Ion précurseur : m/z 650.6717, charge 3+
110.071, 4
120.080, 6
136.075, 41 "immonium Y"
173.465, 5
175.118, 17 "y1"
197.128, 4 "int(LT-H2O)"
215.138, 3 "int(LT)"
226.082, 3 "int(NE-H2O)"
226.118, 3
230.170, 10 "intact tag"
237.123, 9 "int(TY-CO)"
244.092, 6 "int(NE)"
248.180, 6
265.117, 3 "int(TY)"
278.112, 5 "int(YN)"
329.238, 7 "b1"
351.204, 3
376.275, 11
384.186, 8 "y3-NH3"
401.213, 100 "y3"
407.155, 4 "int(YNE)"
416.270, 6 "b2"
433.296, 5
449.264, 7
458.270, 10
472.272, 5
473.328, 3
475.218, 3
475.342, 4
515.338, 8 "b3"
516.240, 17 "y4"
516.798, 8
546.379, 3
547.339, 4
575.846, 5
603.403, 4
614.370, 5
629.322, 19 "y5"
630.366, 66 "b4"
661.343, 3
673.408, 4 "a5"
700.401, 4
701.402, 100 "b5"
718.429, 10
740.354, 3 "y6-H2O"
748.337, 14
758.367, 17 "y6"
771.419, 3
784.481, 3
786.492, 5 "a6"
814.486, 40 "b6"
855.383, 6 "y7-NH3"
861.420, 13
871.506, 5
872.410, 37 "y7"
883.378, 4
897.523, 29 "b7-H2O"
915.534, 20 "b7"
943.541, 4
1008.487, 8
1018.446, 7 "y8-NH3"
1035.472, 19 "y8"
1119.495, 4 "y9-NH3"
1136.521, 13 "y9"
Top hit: (+229.16)-VSVDALTYNEIDPER (99%)
Chemical formula: C82[13C]4H137N20[15N]O30
Matched intensity: 78%
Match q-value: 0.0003
Measured neutral mass: 1948.993 Da
Residues whose order the peaks leave open: P13-E14

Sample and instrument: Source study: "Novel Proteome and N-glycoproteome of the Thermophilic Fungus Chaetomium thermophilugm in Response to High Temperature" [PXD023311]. The sample was taken from Thermochaetoides thermophila. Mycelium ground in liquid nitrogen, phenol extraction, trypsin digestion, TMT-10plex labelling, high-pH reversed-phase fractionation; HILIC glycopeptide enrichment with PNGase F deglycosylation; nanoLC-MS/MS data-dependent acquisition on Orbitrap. Conditions of this sample: strain: CGMCC 3.17990; material: mycelium; medium: CCM medium; time: 3 days growth; temperature: 30, 50 and 55 °C mixed in one TMT set; fraction: 6. Peptides were produced with trypsin as the protease. Spectra from Q Exactive Plus, fragmentation method HCD.